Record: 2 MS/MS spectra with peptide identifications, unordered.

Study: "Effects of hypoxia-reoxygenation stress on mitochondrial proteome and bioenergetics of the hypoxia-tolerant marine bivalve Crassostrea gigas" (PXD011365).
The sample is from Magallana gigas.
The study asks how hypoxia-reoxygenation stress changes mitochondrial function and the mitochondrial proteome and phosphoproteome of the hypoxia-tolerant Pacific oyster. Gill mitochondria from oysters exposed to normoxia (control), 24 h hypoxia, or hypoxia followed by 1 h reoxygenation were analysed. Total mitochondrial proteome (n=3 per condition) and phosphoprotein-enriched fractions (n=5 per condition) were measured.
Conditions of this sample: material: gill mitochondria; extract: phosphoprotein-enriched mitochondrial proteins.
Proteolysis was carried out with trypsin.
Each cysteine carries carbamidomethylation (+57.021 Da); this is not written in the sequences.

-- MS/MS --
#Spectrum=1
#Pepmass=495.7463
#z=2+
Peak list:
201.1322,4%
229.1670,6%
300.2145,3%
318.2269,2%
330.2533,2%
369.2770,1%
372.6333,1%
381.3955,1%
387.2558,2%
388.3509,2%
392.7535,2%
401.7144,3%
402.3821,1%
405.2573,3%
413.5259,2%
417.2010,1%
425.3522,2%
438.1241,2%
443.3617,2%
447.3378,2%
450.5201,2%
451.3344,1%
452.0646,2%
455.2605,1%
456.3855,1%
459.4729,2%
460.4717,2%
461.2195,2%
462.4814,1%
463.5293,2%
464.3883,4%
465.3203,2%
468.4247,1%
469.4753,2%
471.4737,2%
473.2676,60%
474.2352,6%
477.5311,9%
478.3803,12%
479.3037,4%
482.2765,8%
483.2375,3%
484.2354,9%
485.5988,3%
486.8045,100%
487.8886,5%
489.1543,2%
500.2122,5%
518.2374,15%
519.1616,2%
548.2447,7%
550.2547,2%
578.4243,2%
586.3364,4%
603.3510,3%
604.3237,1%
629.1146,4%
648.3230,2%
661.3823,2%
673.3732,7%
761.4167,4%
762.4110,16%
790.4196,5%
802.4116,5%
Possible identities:
  STESLPSNR - 90%
Fragment matches: y4 (473.2676) | y5 (586.3364) | y6 (673.3732) | y7 (802.4116) | y7 2+ (401.7144) | b5 (518.2374)

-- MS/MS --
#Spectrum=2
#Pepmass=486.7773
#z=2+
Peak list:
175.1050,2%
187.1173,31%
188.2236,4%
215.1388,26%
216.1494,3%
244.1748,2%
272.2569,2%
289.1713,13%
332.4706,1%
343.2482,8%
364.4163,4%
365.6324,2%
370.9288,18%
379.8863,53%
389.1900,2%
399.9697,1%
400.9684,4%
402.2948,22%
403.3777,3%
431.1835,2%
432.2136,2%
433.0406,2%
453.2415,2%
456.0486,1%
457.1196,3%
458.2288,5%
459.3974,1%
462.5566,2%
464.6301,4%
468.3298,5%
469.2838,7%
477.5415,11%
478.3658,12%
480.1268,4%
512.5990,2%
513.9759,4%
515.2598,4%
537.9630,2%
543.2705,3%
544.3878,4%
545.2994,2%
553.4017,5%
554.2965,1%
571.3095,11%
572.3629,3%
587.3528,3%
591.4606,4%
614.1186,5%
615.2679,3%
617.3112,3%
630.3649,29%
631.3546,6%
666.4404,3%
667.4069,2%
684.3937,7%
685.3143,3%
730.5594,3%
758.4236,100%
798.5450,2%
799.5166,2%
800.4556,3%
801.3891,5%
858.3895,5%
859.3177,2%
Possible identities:
  TIQDILNR - 99%
Fragment matches: y2 (289.1713) | y5 (630.3649) | y6 (758.4236) | b2 (215.1388) | b4 (458.2288) | b5 (571.3095) | b6 (684.3937) | b5-NH3 (554.2965)